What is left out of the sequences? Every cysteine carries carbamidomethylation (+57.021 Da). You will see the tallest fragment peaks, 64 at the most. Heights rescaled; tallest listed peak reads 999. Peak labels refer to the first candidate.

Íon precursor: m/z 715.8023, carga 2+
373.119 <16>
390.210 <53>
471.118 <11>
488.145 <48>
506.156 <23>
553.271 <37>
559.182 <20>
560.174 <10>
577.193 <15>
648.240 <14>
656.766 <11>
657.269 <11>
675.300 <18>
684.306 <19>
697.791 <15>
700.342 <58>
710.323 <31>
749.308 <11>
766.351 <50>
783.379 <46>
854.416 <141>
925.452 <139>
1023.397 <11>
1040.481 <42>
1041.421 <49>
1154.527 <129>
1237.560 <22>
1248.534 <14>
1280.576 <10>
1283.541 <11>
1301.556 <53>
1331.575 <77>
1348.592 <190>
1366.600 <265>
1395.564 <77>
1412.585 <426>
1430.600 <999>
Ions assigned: 390.21 -> y3, 553.27 -> y4, 700.34 -> y5, 783.38 -> y6, 854.42 -> y7, 925.45 -> y8, 1040.48 -> y9, 1154.53 -> y10, 1301.56 -> y11, 506.16 -> b4, 577.19 -> b5, 766.35 -> y6-NH3, 1237.56 -> y11-CH4SO, 1283.54 -> y11-H2O, 373.12 -> b3-H2O, 488.15 -> b4-H2O, 559.18 -> b5-H2O, 1023.40 -> b9-H2O, 1430.60 -> parent
Best match: EM[Oxidation]NDAAT[Dehydrated]FYTNR - very likely, 90%
Elemental formula: C60H87N17O22S
Precursor error: -2.2 ppm
Source protein: Adenylyl cyclase-associated protein 2 (Cap2, Q9CYT6)
Residues: 158-169
Species: Mus musculus
Measured neutral mass: 1429.590 Da
Order not fixed by the main ion series: T10-R12

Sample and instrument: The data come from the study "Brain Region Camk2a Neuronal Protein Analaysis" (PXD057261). Taxonomy: Mus musculus. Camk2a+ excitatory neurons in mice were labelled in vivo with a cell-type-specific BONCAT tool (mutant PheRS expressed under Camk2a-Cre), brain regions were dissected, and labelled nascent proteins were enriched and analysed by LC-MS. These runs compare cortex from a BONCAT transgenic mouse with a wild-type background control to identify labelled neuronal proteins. Conditions of this sample: extract: BONCAT-labelled protein enrichment (DBCO beads). Digested with trypsin. Spectra from timsTOF Pro.